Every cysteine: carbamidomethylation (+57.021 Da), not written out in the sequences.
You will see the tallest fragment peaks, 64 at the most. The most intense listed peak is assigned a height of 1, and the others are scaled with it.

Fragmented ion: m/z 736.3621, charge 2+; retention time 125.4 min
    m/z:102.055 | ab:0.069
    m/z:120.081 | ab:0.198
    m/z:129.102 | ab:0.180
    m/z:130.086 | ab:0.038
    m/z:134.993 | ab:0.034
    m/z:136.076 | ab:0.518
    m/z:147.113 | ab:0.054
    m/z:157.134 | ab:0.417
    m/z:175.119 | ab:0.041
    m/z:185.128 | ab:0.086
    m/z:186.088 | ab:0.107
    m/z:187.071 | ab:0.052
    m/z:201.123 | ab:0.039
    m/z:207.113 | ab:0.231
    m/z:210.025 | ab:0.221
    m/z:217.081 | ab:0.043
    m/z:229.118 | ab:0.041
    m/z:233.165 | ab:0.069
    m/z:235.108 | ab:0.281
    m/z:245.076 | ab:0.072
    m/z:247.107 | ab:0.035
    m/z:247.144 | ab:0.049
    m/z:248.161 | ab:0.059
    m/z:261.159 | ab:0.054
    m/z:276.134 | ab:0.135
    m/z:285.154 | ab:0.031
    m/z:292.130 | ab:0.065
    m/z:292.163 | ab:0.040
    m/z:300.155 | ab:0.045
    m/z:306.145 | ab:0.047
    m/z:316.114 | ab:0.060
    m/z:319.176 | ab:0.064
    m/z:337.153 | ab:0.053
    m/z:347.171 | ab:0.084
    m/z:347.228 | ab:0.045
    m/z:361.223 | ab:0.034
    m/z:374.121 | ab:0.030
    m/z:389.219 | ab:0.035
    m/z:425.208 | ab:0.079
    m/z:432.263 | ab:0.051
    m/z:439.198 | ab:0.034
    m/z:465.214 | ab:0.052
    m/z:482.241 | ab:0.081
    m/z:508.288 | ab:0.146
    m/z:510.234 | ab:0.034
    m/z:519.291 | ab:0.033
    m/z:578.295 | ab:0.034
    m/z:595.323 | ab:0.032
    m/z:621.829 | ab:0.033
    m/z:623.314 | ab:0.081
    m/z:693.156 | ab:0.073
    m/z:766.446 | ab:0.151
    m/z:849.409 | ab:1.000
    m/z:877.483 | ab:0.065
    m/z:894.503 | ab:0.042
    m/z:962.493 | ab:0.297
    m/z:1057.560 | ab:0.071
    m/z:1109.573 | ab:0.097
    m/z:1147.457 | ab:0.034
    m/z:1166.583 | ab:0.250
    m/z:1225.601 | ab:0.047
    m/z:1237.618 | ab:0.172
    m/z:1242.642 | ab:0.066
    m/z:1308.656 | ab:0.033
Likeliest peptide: YAAGFLPEDYIGR
Match confidence: high, 99%
Modifications: none | Chemical formula: C69H98N16O20 | Theoretical neutral mass: 1470.7143 Da | Intensity explained: 60% | Backbone bonds with an ion: 8 of 12 | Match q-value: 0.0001 | Observed mass: 1470.710 Da
Fragment annotation:
Imm-E	102.055
Imm-F	120.081
Imm-Y	136.076
y1	175.119
a2	207.113
internal ED-CO	217.081
internal FL-CO	233.165
b2	235.108
internal ED	245.076
internal FL	261.159
internal AGF	276.134
b3	306.145
internal AAGF	347.171
internal AGFL	389.219
y7++	425.208
a5	482.241
y4	508.288
b5	510.234
a6	595.323
b6	623.314
b8	849.409
y8	962.493
y10	1166.583
y11	1237.618
y12	1308.656

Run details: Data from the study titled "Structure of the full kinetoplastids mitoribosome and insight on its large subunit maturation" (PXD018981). The study's record names Leishmania tarentolae and Trypanosoma cruzi cruzi. Protease used: trypsin. MS instrument: Q Exactive.